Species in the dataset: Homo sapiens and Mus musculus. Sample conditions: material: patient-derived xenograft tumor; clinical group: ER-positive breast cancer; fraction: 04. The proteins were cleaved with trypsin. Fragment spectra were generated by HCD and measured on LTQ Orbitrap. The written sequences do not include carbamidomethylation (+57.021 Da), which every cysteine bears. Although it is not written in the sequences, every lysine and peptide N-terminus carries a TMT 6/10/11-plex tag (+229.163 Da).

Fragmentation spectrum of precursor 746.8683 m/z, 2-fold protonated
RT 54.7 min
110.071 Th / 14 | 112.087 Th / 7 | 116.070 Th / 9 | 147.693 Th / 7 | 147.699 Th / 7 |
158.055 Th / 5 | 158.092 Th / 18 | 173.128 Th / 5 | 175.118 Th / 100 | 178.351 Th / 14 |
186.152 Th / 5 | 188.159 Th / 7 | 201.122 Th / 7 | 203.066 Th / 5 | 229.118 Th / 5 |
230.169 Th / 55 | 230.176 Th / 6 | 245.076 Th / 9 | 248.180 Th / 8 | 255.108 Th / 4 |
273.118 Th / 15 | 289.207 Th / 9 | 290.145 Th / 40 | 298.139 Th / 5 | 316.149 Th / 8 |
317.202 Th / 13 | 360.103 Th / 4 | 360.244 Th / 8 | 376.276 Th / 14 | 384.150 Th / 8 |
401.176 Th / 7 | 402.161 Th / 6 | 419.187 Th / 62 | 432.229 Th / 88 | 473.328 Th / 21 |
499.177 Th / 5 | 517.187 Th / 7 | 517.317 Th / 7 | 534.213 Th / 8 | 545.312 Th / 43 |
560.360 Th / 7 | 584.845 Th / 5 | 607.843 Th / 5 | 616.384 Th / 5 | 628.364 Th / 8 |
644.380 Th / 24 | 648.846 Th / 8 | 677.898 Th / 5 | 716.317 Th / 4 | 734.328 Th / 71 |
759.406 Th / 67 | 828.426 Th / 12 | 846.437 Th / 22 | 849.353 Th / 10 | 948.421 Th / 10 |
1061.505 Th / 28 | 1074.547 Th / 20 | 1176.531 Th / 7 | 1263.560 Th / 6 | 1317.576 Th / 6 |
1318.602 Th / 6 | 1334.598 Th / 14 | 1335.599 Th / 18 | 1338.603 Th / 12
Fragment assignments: {"175.118": "y1 +R", "290.145": "y2 +D", "419.187": "y3 +E", "534.213": "y4 +D", "734.328": "y6 +SL", "849.353": "y7 +D", "948.421": "y8 +V", "1061.505": "y9 +I", "1176.531": "y10 +D", "317.202": "b1 +S", "432.229": "b2 +D", "545.312": "b3 +I", "644.380": "b4 +V", "759.406": "b5 +D", "846.437": "b6 +S", "1074.547": "b8 +LD", "158.092": "y1-NH3", "273.118": "y2-NH3", "401.176": "y3-H2O", "402.161": "y3-NH3", "517.187": "y4-NH3", "716.317": "y6-H2O", "828.426": "b6-H2O", "289.207": "a1", "517.317": "a3", "616.384": "a4", "173.128": "SL-CO internal", "201.122": "SL internal", "203.066": "DS internal", "229.118": "DI internal", "245.076": "DE internal", "298.139": "DSL-H2O internal", "316.149": "DSL internal", "360.103": "DED internal", "112.087": "immonium R-NH3", "230.169": "cleaved tag"}
Match: SDIVDSLDEDR
Est. probability: 99%
Mods: only the fixed ones; Elemental formula: C58[13C]4H102N15[15N]O26; Precursor error: -2.4 ppm; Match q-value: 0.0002; Protein's organism: Homo sapiens; Observed mass: 1491.722 Da